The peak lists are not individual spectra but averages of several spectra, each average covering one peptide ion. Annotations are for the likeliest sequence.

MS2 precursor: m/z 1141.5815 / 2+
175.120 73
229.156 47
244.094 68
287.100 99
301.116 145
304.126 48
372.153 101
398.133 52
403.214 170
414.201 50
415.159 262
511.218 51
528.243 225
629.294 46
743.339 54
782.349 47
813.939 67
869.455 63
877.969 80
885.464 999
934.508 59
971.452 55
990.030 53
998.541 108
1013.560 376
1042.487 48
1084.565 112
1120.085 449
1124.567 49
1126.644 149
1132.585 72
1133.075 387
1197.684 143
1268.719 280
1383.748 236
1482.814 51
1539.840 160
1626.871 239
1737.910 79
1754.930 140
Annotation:
175.120,y1
403.214,y3
885.464,y8
1013.560,y9
1126.644,y10
1197.684,y11
1268.719,y12
1383.748,y13
1482.814,y14
1539.840,y15
1626.871,y16
813.939,y16^2
1754.930,y17
877.969,y17^2
934.508,y18^2
998.541,y19^2
1084.565,y21^2
287.100,b3
415.159,b4
528.243,b5
743.339,b7
1737.910,y17-NH3
869.455,y17-NH3^2
990.030,y19-NH3^2
398.133,b4-NH3
511.218,b5-NH3
782.349,b8-H2O
1132.585,precursor-H2O^2
1133.075,precursor-NH3^2
244.094,int DQ
301.116,int GDQ
414.201,int GDQI
Assignment: [+43.0058]-AGDQIQSGVDAAIKPGNTLPMR [firm]
Mods: carbamylation on the N-terminus | Intensity explained: 86% | Bonds covered: 15 of 21 | Protein match: Large ribosomal subunit protein uL2 (rplB, P60422) | Protein's organism: Escherichia coli | Residues whose order the peaks leave open: G2-D3, P15-L19, P20-M21

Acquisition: The sample was prepared from Escherichia coli. Fragmentation | HCD.